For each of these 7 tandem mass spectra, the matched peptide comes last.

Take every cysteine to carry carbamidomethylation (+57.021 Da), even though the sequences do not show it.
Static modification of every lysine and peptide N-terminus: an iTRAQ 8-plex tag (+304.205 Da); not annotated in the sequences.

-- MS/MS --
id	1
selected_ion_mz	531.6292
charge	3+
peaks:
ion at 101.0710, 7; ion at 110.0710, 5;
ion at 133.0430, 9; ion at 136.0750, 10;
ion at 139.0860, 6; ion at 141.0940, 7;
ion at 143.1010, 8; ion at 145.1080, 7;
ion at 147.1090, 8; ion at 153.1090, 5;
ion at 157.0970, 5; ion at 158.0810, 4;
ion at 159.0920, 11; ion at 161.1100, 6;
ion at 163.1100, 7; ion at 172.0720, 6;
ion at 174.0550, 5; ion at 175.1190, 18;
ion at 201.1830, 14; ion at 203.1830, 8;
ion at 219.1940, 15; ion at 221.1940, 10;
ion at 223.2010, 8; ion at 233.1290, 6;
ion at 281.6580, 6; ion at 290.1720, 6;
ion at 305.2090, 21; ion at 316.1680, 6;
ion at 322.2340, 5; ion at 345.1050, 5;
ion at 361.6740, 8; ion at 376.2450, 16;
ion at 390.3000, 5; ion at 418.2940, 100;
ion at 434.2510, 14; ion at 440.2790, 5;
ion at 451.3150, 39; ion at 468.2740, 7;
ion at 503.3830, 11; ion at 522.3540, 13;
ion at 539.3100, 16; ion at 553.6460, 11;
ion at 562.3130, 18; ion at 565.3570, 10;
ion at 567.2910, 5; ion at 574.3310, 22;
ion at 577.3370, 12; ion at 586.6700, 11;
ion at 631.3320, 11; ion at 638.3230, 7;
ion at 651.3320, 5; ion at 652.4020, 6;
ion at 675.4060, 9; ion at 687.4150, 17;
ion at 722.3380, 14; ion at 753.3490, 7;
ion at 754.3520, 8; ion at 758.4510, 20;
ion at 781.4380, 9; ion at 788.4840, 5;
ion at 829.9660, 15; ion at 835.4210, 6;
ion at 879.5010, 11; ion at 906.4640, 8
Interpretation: EQCLALGTQLR
Certainty: 0.99
Modified residues: only the fixed ones | Calculated mass: 1591.8659 Da | Error: -0.1 ppm | Explained intensity: 21% | Organism: Phaeodactylum tricornutum | Measured neutral mass: 1591.866 Da
Labelled peaks: [(574.3310, "y5"), (758.4510, "y7"), (175.1190, "y1"), (562.3130, "b2"), (687.4150, "y6"), (722.3380, "b3"), (434.2510, "b1"), (133.0430, "Imm-C(cam)"), (906.4640, "b5"), (101.0710, "Imm-Q"), (835.4210, "b4")]

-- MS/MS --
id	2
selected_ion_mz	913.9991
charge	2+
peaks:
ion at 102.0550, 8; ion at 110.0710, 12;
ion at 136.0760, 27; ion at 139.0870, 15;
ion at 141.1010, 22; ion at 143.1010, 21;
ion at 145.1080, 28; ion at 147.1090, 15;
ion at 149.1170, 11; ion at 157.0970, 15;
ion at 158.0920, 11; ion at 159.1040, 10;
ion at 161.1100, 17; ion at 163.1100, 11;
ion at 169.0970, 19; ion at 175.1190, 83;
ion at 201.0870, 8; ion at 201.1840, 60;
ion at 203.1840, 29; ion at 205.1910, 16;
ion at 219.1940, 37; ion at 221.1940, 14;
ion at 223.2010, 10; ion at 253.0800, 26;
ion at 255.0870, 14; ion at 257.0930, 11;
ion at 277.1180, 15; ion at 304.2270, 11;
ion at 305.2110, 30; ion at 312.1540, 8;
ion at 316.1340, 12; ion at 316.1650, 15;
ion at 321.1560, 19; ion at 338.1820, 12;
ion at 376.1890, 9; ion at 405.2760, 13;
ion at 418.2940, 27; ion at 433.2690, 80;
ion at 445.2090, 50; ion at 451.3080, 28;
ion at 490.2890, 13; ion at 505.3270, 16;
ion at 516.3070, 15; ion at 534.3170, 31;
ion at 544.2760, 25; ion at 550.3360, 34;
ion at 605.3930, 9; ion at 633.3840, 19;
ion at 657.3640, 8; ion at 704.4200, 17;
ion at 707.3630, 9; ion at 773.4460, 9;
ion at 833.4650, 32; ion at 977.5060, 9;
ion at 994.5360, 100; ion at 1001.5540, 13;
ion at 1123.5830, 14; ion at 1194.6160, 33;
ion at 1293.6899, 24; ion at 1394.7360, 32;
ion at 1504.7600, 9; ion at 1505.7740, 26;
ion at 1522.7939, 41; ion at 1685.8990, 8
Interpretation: QTVAEPAFEVLYR
Certainty: 0.99
Modified residues: only the fixed ones | Calculated mass: 1825.9881 Da | Error: -2.4 ppm | Explained intensity: 59% | Measured neutral mass: 1825.984 Da
Labelled peaks: [(994.5360, "y8"), (175.1190, "y1"), (433.2690, "b1"), (445.2090, "internal EPAF"), (550.3360, "y4"), (1194.6160, "y10"), (833.4650, "b5"), (1394.7360, "y12"), (534.3170, "b2"), (305.2110, "cleaved tag"), (136.0760, "Imm-Y"), (544.2760, "internal PAFEV"), (1293.6899, "y11"), (141.1010, "internal PA-CO"), (169.0970, "internal PA"), (321.1560, "y2-NH3"), (633.3840, "b3"), (704.4200, "b4"), (316.1650, "internal PAF"), (277.1180, "internal FE"), (516.3070, "b2-H2O"), (1123.5830, "y9"), (405.2760, "a1"), (1001.5540, "b7"), (338.1820, "y2"), (158.0920, "y1-NH3"), (376.1890, "internal FEV"), (605.3930, "a3"), (977.5060, "y8-NH3"), (102.0550, "Imm-E"), (201.0870, "internal AE"), (657.3640, "internal PAFEVL")]

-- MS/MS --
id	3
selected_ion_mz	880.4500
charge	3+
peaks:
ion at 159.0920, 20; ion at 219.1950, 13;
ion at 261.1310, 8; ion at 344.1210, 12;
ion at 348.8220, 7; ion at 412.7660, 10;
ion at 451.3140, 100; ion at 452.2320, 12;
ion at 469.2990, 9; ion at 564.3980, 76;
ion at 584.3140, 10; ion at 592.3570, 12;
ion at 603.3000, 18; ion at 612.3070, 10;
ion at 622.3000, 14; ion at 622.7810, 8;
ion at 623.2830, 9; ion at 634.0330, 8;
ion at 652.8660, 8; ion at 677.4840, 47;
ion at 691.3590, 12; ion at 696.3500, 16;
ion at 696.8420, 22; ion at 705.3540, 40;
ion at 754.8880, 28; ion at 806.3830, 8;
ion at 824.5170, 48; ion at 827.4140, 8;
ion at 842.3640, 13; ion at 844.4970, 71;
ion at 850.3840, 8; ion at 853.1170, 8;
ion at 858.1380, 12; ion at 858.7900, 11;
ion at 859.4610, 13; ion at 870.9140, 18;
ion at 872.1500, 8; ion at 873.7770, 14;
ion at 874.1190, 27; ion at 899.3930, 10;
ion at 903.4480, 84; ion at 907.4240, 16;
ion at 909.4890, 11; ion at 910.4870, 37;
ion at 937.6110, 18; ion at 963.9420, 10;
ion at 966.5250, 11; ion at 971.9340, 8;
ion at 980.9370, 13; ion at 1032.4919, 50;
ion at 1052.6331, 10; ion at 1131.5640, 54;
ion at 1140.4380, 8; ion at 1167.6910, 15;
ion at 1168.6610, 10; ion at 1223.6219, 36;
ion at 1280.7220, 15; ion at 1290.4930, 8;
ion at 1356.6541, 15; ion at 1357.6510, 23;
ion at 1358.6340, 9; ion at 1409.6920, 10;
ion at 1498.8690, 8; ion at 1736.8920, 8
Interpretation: AAFSAGTPTDWVVEPTEGSLSGR
Certainty: 0.90
Modified residues: only the fixed ones | Calculated mass: 2638.3182 Da | Error: +3.8 ppm | Explained intensity: 28% | Organism: Phaeodactylum tricornutum | Measured neutral mass: 2638.328 Da
Labelled peaks: [(903.4480, "y9"), (1131.5640, "y11"), (1032.4919, "y10"), (705.3540, "y7"), (910.4870, "b7"), (1223.6219, "b10"), (159.0920, "Imm-W"), (907.4240, "y17-NH3 2+"), (452.2320, "y9 2+"), (1409.6920, "b11"), (1736.8920, "b14")]

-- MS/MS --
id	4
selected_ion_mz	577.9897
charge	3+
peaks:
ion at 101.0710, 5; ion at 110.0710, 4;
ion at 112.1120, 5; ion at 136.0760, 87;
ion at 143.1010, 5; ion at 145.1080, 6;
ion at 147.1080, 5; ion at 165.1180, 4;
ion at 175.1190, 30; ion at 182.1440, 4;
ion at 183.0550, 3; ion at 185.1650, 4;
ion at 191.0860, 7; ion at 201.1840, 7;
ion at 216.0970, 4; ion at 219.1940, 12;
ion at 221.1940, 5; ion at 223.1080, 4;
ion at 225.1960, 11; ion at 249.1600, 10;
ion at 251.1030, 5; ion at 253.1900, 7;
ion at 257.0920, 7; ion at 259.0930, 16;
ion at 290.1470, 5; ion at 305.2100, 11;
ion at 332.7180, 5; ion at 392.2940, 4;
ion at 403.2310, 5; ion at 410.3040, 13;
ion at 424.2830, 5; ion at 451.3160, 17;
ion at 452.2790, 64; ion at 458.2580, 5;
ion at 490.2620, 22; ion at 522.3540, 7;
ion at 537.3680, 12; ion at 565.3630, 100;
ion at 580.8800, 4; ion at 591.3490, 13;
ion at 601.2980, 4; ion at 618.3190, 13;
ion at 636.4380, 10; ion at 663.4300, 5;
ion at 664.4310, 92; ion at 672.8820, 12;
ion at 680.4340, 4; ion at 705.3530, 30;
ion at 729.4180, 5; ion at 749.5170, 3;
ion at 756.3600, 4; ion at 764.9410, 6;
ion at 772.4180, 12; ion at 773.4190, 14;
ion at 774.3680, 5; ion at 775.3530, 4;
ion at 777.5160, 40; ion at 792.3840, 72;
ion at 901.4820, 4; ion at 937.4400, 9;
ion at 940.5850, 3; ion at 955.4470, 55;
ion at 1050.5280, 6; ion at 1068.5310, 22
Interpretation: FLVLYSSQSLDR
Certainty: 0.99
Modified residues: only the fixed ones | Calculated mass: 1730.9510 Da | Error: -2.1 ppm | Explained intensity: 74% | Organism: Phaeodactylum tricornutum | Measured neutral mass: 1730.947 Da
Labelled peaks: [(565.3630, "b2"), (664.4310, "b3"), (136.0760, "Imm-Y"), (792.3840, "y7"), (452.2790, "b1"), (955.4470, "y8"), (777.5160, "b4"), (705.3530, "y6"), (175.1190, "y1"), (1068.5310, "y9"), (490.2620, "y4"), (618.3190, "y5"), (537.3680, "a2"), (305.2100, "cleaved tag"), (636.4380, "a3"), (937.4400, "y8-H2O"), (1050.5280, "y9-H2O"), (774.3680, "y7-H2O"), (290.1470, "y2"), (424.2830, "a1"), (101.0710, "Imm-Q"), (403.2310, "y3"), (251.1030, "internal YS"), (216.0970, "internal SQ"), (601.2980, "y5-NH3"), (775.3530, "y7-NH3"), (223.1080, "internal YS-CO"), (940.5850, "b5"), (749.5170, "a4")]

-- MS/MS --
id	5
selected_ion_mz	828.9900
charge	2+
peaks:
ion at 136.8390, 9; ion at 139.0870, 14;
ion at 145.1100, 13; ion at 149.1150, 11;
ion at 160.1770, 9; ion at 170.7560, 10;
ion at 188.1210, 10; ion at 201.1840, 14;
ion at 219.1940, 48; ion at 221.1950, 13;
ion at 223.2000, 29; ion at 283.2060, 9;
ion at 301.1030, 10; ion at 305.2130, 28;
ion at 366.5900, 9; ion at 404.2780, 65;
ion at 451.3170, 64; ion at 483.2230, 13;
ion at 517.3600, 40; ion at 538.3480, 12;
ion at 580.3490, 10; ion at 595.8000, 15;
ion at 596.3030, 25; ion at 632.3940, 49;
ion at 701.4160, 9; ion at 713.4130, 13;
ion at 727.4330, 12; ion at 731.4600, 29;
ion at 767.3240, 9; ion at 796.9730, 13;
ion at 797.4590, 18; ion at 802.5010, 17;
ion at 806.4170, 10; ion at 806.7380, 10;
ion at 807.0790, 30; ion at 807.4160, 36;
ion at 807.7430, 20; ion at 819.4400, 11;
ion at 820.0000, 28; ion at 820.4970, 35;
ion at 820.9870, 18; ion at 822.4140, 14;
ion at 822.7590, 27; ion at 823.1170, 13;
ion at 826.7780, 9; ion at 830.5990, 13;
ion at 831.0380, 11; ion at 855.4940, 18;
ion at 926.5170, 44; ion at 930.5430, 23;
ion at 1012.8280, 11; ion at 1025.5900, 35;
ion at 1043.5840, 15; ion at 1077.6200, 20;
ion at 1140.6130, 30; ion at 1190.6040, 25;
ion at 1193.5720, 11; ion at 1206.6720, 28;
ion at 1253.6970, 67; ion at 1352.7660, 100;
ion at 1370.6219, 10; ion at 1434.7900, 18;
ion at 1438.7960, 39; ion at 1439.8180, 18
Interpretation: VLDVAQFEK
Certainty: 0.99
Modified residues: only the fixed ones | Calculated mass: 1655.9708 Da | Error: -3.2 ppm | Explained intensity: 44% | Organism: Phaeodactylum tricornutum | Measured neutral mass: 1655.965 Da
Labelled peaks: [(1253.6970, "y8"), (404.2780, "b1"), (451.3170, "y1"), (632.3940, "b3"), (926.5170, "y5"), (517.3600, "b2"), (820.4970, "p-H2O 2+ M+1"), (1025.5900, "y6"), (1140.6130, "y7"), (731.4600, "b4"), (1206.6720, "b8"), (820.0000, "p-H2O 2+"), (305.2130, "cleaved tag"), (930.5430, "b6"), (1077.6200, "b7"), (855.4940, "y4"), (802.5010, "b5"), (727.4330, "y3")]

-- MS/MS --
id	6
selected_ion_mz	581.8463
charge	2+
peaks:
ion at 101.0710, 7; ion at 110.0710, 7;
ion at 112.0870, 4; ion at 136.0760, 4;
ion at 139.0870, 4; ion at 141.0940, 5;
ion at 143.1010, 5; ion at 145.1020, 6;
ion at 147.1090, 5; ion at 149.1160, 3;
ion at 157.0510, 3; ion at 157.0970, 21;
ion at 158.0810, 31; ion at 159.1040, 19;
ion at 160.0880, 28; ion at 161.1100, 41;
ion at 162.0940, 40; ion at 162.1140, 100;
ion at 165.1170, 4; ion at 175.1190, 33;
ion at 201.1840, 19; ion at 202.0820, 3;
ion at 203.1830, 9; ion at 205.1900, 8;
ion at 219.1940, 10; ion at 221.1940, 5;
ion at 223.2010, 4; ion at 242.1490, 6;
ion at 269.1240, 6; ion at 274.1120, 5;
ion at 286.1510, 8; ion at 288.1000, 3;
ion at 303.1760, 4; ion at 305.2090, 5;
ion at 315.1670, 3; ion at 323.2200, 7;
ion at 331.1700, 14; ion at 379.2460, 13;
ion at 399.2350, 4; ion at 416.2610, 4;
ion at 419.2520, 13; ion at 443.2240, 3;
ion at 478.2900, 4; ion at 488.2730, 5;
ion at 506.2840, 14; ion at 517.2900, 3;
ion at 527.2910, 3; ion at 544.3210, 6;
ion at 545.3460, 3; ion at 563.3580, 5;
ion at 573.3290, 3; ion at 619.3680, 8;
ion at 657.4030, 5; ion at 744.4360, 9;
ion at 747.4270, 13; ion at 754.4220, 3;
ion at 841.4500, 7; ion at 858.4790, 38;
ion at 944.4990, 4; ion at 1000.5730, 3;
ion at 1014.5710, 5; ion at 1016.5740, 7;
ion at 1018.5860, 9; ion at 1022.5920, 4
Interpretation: NSLQLQR
Certainty: 0.99
Modified residues: only the fixed ones | Calculated mass: 1161.6773 Da | Error: +0.7 ppm | Explained intensity: 22% | Organism: Phaeodactylum tricornutum | Measured neutral mass: 1161.678 Da
Labelled peaks: [(175.1190, "y1"), (506.2840, "b2"), (419.2520, "b1"), (747.4270, "b4"), (744.4360, "y6"), (619.3680, "b3"), (286.1510, "y2-NH3"), (101.0710, "Imm-Q"), (544.3210, "y4"), (305.2090, "cleaved tag"), (488.2730, "b2-H2O"), (657.4030, "y5"), (112.0870, "Imm-R-NH3"), (416.2610, "y3"), (399.2350, "y3-NH3"), (478.2900, "a2"), (303.1760, "y2"), (527.2910, "y4-NH3"), (573.3290, "p-NH3 2+")]

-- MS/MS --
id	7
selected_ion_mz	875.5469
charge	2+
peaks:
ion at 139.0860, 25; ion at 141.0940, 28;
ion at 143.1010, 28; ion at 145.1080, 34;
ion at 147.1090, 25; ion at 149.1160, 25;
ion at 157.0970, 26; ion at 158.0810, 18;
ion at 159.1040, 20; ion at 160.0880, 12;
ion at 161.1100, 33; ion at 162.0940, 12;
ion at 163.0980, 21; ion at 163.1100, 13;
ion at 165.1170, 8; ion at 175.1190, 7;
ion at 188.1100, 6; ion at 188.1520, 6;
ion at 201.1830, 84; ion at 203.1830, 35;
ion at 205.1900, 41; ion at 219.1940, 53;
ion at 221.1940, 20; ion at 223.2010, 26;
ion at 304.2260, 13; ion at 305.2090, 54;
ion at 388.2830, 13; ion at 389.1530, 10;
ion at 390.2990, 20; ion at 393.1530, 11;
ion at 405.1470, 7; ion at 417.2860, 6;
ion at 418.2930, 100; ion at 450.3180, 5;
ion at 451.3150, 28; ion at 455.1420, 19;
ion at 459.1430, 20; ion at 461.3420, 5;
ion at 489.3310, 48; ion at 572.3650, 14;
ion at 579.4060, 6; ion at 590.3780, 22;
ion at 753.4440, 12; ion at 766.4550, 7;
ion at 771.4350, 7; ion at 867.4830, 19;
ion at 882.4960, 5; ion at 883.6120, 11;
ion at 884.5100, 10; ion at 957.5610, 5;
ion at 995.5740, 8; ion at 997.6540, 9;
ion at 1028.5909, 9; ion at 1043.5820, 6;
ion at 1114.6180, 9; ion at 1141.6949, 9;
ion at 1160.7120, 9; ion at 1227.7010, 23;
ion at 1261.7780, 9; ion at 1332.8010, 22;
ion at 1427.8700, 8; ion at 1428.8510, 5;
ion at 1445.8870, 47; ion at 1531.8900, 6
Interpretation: LATYNKK
Certainty: 0.99
Modified residues: only the fixed ones | Calculated mass: 1749.0917 Da | Error: -7.1 ppm | Explained intensity: 29% | Organism: Phaeodactylum tricornutum | Measured neutral mass: 1749.079 Da
Labelled peaks: [(418.2930, "b1"), (305.2090, "cleaved tag"), (489.3310, "b2"), (451.3150, "y1"), (1332.8010, "y6"), (590.3780, "b3"), (390.2990, "a1"), (867.4830, "b5"), (572.3650, "b3-H2O"), (753.4440, "b4"), (883.6120, "y2"), (997.6540, "y3"), (1160.7120, "y4")]

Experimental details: Organism: Phaeodactylum tricornutum. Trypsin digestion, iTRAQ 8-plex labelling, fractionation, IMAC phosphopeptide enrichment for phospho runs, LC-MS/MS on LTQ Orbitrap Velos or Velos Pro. The proteins had been digested by trypsin. The instrument was LTQ Orbitrap Velos.